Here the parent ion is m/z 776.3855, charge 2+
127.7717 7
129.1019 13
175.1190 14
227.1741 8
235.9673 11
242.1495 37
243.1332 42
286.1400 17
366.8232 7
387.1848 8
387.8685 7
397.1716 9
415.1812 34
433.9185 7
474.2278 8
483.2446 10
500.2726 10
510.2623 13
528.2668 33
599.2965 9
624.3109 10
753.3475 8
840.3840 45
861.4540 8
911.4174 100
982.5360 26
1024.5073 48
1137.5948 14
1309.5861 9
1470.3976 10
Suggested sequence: GDLELIASENFTSR
Match confidence: 99%
PTMs: none; Calculated mass: 1550.7577 Da; Error: -0.8 ppm; Matched intensity: 71%; Bond coverage: 9 of 13; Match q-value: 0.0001; From protein: glycine hydroxymethyltransferase (TRIADDRAFT_53932, B3RMF1); Position in protein: 59-72; Order not shown by the fragments: G1-L3, F11-S13
Matched peaks: 175.1190 = y1 | 227.1741 = int. LI | 243.1332 = int. LE | 286.1400 = b3 | 387.1848 = a4 | 397.1716 = b4-H2O | 415.1812 = b4 | 500.2726 = a5 | 510.2623 = y4 | 528.2668 = b5 | 624.3109 = y5 | 753.3475 = y6 | 840.3840 = y7 | 911.4174 = y8 | 1024.5073 = y9 | 1137.5948 = y10

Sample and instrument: The sample is from Trichoplax sp. H2. Experimental condition: material: whole animals. The proteins were cleaved with trypsin. The spectra come from Q Exactive, and fragmentation was by HCD.